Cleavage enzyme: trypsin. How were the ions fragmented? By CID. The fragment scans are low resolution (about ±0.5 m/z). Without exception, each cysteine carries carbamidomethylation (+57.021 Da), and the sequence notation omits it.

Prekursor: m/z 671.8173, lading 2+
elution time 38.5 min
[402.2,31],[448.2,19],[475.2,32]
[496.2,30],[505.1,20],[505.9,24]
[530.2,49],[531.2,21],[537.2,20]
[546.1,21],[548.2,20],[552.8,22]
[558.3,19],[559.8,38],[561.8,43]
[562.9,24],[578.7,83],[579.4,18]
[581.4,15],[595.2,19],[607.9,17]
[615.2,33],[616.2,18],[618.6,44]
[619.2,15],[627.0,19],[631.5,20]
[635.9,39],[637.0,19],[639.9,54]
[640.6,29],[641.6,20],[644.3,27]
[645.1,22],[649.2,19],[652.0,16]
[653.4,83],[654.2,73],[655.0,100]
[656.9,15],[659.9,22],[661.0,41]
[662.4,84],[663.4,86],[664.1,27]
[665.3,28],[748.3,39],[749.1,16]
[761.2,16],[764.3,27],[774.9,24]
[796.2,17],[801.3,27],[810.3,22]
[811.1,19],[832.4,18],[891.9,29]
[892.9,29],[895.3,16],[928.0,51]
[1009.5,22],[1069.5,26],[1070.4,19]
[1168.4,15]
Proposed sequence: YGLNM[Oxidation]SMQNIR
ID confidence: confident, 99%
Molecular formula: C55H91N17O18S2; Theoretical neutral mass: 1341.6169 Da; Error: +2.3 ppm; Share of listed intensity explained: 25%; Neutral mass: 1341.620 Da; Order taken from the database: Y1-G2, N9-I10
Peak annotations: 402.2 = y3, 448.2 = b4, 530.2 = y4, 531.2 = y4 isotope, 561.8 = y9²⁺, 595.2 = b5, 661.0 = y5, 662.4 = p-H2O²⁺, 664.1 = b6-H2O, 665.3 = b6-NH3, 748.3 = y6, 749.1 = y6 isotope, 796.2 = b7-NH3, 895.3 = y7, 1009.5 = y8, 1168.4 = b10